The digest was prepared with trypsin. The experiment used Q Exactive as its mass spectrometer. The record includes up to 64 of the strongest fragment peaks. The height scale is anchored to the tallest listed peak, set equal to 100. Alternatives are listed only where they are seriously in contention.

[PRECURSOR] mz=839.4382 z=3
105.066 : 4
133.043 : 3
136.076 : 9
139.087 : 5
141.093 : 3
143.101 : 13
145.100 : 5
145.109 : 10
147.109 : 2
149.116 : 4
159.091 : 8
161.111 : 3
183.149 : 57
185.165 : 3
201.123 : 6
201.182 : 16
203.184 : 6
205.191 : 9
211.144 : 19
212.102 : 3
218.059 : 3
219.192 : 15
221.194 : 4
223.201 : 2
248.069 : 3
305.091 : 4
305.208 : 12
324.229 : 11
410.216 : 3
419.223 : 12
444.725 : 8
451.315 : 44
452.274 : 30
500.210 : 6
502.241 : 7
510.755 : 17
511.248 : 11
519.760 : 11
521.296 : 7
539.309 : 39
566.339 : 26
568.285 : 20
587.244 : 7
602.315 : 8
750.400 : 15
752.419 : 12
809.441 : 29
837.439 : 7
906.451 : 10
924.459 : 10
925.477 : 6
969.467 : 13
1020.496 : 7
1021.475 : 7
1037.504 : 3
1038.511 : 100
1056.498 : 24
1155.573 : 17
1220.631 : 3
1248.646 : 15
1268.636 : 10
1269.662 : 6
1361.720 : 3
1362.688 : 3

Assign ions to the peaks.
C(cam) immonium at 133.043, W immonium at 159.091, int PI-CO at 183.149, int PI at 211.144, int PN at 212.102, int C(+57.02)G at 218.059, int SC(+57.02) at 248.069, int SC(+57.02)G at 305.091, cleaved tag at 305.208, int PII at 324.229, y(1) at 451.315, b(1) at 452.274, int PNSSN at 500.210, b(2)-H2O at 521.296, b(2) at 539.309, y(2) at 566.339, b(4) at 750.400, y(3) at 752.419, y(4) at 809.441, b(5) at 837.439, b(6)-H2O at 906.451, b(6) at 924.459, y(5) at 969.467, b(7)-H2O at 1020.496, b(7)-NH3 at 1021.475, b(7) at 1038.511, y(6) at 1056.498, y(7) at 1155.573, b(9) at 1248.646, y(8) at 1268.636, b(10) at 1361.720

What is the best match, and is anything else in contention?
{"(+304.21)-FSPNSSNPIIVSC(+57.02)GWDK(+304.21)": 0.99}

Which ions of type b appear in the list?
b1, b2, b4, b5, b6, b7, b9 and b10.

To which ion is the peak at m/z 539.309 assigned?
The identity of the m/z 539.309 peak is b(2): the first 2 residues (FS), charge 1+.